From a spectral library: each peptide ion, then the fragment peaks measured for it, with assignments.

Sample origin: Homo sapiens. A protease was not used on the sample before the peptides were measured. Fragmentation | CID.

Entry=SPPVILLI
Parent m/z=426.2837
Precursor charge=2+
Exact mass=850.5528
| m/z | RelativeIntensity | label |
| :--- | :--- | :--- |
| 132.10 | 12 | y1 |
| 227.17 | 2 | y2-H2O |
| 245.19 | 17 | y2 |
| 333.22 | 3 |  |
| 351.23 | 3 |  |
| 358.27 | 12 | y3 |
| 360.74 | 19 |  |
| 381.21 | 4 | b4 |
| 391.17 | 2 |  |
| 391.21 | 1 |  |
| 408.21 | 2 |  |
| 408.25 | 1 |  |
| 408.29 | 20 |  |
| 408.57 | 5 |  |
| 408.91 | 3 |  |
| 409.18 | 4 |  |
| 409.22 | 1 |  |
| 471.35 | 4 | y4 |
| 494.30 | 15 | b5 |
| 564.29 | 1 |  |
| 607.38 | 31 | b6 |
| 630.33 | 1 |  |
| 702.45 | 2 | b7-H2O |
| 720.46 | 100 | b7 |
Confidence: very likely, 90%
Next best: VPPSLLLL	long shot, 5%

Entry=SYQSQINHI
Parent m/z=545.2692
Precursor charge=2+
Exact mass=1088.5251
| m/z | RelativeIntensity | label |
| :--- | :--- | :--- |
| 151.03 | 2 |  |
| 151.04 | 3 |  |
| 178.27 | 3 |  |
| 223.11 | 18 | a2 |
| 251.10 | 10 | b2 |
| 254.16 | 3 |  |
| 269.16 | 4 | y2 |
| 366.18 | 2 | y3-NH3 |
| 379.16 | 6 | b3 |
| 383.20 | 16 | y3 |
| 402.70 | 3 |  |
| 411.22 | 20 | y7-H2O^2+ |
| 412.25 | 2 |  |
| 412.76 | 2 |  |
| 420.22 | 21 | y7^2+ |
| 431.71 | 2 |  |
| 444.77 | 1 |  |
| 445.63 | 4 |  |
| 448.18 | 2 | b4-H2O |
| 462.27 | 5 |  |
| 466.19 | 3 | b4 |
| 470.29 | 2 |  |
| 470.72 | 3 | b8-H2O^2+ |
| 470.79 | 8 |  |
| 471.21 | 3 | b8-NH3^2+ |
| 471.28 | 4 |  |
| 479.72 | 6 | b8^2+ |
| 496.29 | 23 | y4 |
| 501.26 | 1 |  |
| 501.76 | 3 | y8^2+ |
| 503.79 | 5 |  |
| 504.25 | 2 |  |
| 504.28 | 5 |  |
| 512.29 | 9 |  |
| 512.76 | 2 |  |
| 512.80 | 100 |  |
| 518.75 | 2 |  |
| 522.27 | 5 |  |
| 526.79 | 2 |  |
| 527.26 | 2 |  |
| 527.75 | 6 |  |
| 576.24 | 4 | b5-H2O |
| 594.25 | 11 | b5 |
| 624.35 | 4 | y5 |
| 660.00 | 3 |  |
| 664.66 | 3 |  |
| 679.30 | 3 |  |
| 683.34 | 1 |  |
| 689.01 | 3 |  |
| 689.33 | 5 | b6-H2O |
| 689.67 | 1 |  |
| 690.31 | 2 | b6-NH3 |
| 693.36 | 2 | y6-H2O |
| 694.35 | 2 | y6-NH3 |
| 707.34 | 10 | b6 |
| 711.38 | 39 | y6 |
| 821.37 | 2 |  |
| 822.41 | 7 | y7-NH3 |
| 835.40 | 2 |  |
| 836.41 | 3 |  |
| 839.44 | 23 | y7 |
| 886.45 | 4 |  |
| 907.35 | 2 |  |
| 932.45 | 2 |  |
Confidence: near certain, 99%

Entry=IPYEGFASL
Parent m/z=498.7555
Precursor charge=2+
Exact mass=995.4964
| m/z | RelativeIntensity | label |
| :--- | :--- | :--- |
| 151.03 | 6 |  |
| 173.13 | 5 |  |
| 178.27 | 5 |  |
| 201.12 | 7 | y2-H2O |
| 219.13 | 39 | y2 |
| 231.17 | 8 |  |
| 245.19 | 4 |  |
| 260.16 | 4 |  |
| 272.16 | 9 | y3-H2O |
| 290.17 | 11 | y3 |
| 326.17 | 4 |  |
| 364.19 | 3 |  |
| 374.21 | 4 | b3 |
| 375.66 | 4 |  |
| 376.24 | 4 |  |
| 386.20 | 6 |  |
| 391.74 | 4 |  |
| 405.25 | 4 |  |
| 418.14 | 3 |  |
| 418.79 | 4 |  |
| 419.71 | 3 |  |
| 424.20 | 8 |  |
| 432.79 | 44 |  |
| 433.21 | 49 |  |
| 433.26 | 19 |  |
| 437.24 | 3 | y4 |
| 439.74 | 3 |  |
| 442.69 | 4 |  |
| 455.26 | 28 |  |
| 463.20 | 5 |  |
| 464.28 | 22 |  |
| 466.75 | 20 |  |
| 475.27 | 10 |  |
| 475.76 | 5 |  |
| 476.21 | 3 |  |
| 476.25 | 5 | y5-H2O |
| 480.19 | 5 |  |
| 480.27 | 3 |  |
| 480.74 | 72 |  |
| 481.17 | 8 |  |
| 481.21 | 12 |  |
| 481.28 | 9 |  |
| 482.26 | 4 |  |
| 483.22 | 7 |  |
| 484.27 | 13 |  |
| 503.25 | 4 | b4 |
| 543.28 | 43 |  |
| 559.38 | 7 |  |
| 591.29 | 5 |  |
| 672.47 | 4 |  |
| 707.34 | 27 | b6 |
| 738.36 | 4 |  |
| 751.48 | 13 |  |
| 766.44 | 17 |  |
| 768.35 | 9 | y7-H2O |
| 778.38 | 82 | b7 |
| 832.46 | 6 |  |
| 846.45 | 4 |  |
| 847.39 | 28 | b8-H2O |
| 864.45 | 3 |  |
| 864.56 | 4 |  |
| 865.41 | 100 | b8 |
| 865.51 | 22 |  |
| 882.45 | 5 |  |
Confidence: near certain, 99%

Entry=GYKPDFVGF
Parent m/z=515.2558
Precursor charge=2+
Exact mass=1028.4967
| m/z | RelativeIntensity | label |
| :--- | :--- | :--- |
| 151.04 | 7 |  |
| 166.09 | 22 | y1 |
| 177.10 | 7 |  |
| 178.27 | 8 |  |
| 187.07 | 7 |  |
| 193.10 | 7 | a2 |
| 200.10 | 9 |  |
| 223.11 | 46 | y2 |
| 242.15 | 7 |  |
| 300.15 | 10 |  |
| 315.13 | 7 |  |
| 322.18 | 7 | y3 |
| 340.10 | 18 |  |
| 342.09 | 6 |  |
| 349.19 | 17 | b3 |
| 350.22 | 5 |  |
| 359.23 | 9 |  |
| 392.71 | 12 |  |
| 421.68 | 6 |  |
| 422.18 | 7 |  |
| 428.21 | 5 |  |
| 435.77 | 7 |  |
| 436.24 | 8 |  |
| 440.24 | 17 |  |
| 449.69 | 12 |  |
| 449.72 | 7 |  |
| 449.76 | 19 |  |
| 456.18 | 5 |  |
| 456.74 | 17 |  |
| 471.60 | 15 |  |
| 471.93 | 6 |  |
| 496.78 | 6 |  |
| 497.20 | 5 |  |
| 498.28 | 10 |  |
| 603.39 | 18 |  |
| 651.34 | 7 |  |
| 658.24 | 7 |  |
| 667.36 | 6 |  |
| 671.33 | 14 |  |
| 671.38 | 12 |  |
| 671.87 | 17 |  |
| 681.32 | 79 | y6 |
| 688.34 | 8 |  |
| 689.34 | 12 |  |
| 706.89 | 25 |  |
| 708.33 | 14 | b6 |
| 712.47 | 12 |  |
| 716.47 | 9 |  |
| 728.28 | 7 |  |
| 729.28 | 20 |  |
| 751.30 | 5 |  |
| 783.51 | 19 |  |
| 784.42 | 10 |  |
| 785.43 | 12 |  |
| 807.40 | 100 | b7 |
| 809.42 | 20 | y7 |
| 831.50 | 56 |  |
| 842.36 | 12 |  |
| 864.42 | 31 | b8 |
| 898.38 | 5 |  |
| 898.51 | 6 |  |
| 899.35 | 9 |  |
| 911.35 | 7 |  |
| 912.48 | 9 |  |
Confidence: near certain, 99%

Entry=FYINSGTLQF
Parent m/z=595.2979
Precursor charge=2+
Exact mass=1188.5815
| m/z | RelativeIntensity | label |
| :--- | :--- | :--- |
| 178.27 | 8 |  |
| 242.15 | 4 | internal LQ |
| 268.06 | 4 |  |
| 276.13 | 8 | y2-H2O |
| 277.12 | 7 | y2-NH3 |
| 283.14 | 10 | a2 |
| 294.14 | 11 | y2 |
| 311.14 | 38 | b2 |
| 339.14 | 9 |  |
| 355.07 | 8 |  |
| 357.07 | 10 |  |
| 379.20 | 7 |  |
| 407.23 | 15 | y3 |
| 424.22 | 54 | b3 |
| 428.28 | 10 |  |
| 439.72 | 3 |  |
| 472.26 | 5 |  |
| 480.19 | 2 |  |
| 489.75 | 2 |  |
| 495.24 | 3 |  |
| 503.75 | 21 |  |
| 504.25 | 9 |  |
| 508.28 | 12 | y4 |
| 512.19 | 11 |  |
| 512.29 | 10 |  |
| 512.76 | 23 |  |
| 521.20 | 2 |  |
| 529.26 | 5 |  |
| 538.27 | 45 | b4 |
| 548.31 | 5 |  |
| 549.31 | 6 |  |
| 550.72 | 9 |  |
| 551.22 | 10 |  |
| 553.73 | 40 |  |
| 562.73 | 17 |  |
| 563.23 | 17 |  |
| 565.30 | 20 | y5 |
| 568.30 | 2 |  |
| 572.72 | 21 |  |
| 576.72 | 5 |  |
| 577.22 | 10 |  |
| 577.29 | 17 |  |
| 577.37 | 3 |  |
| 577.78 | 17 |  |
| 578.45 | 3 |  |
| 625.30 | 17 | b5 |
| 639.35 | 3 |  |
| 640.35 | 8 |  |
| 652.33 | 48 | y6 |
| 682.32 | 6 | b6 |
| 748.36 | 10 | y7-H2O |
| 749.35 | 7 | y7-NH3 |
| 765.36 | 6 | b7-H2O |
| 766.37 | 100 | y7 |
| 783.37 | 18 | b7 |
| 878.44 | 11 | b8-H2O |
| 896.45 | 17 | b8 |
| 923.50 | 5 |  |
| 943.50 | 2 |  |
| 1006.50 | 12 | b9-H2O |
| 1007.49 | 17 | b9-NH3 |
| 1022.57 | 3 |  |
| 1023.58 | 12 |  |
| 1024.50 | 55 | b9 |
Confidence: near certain, 99%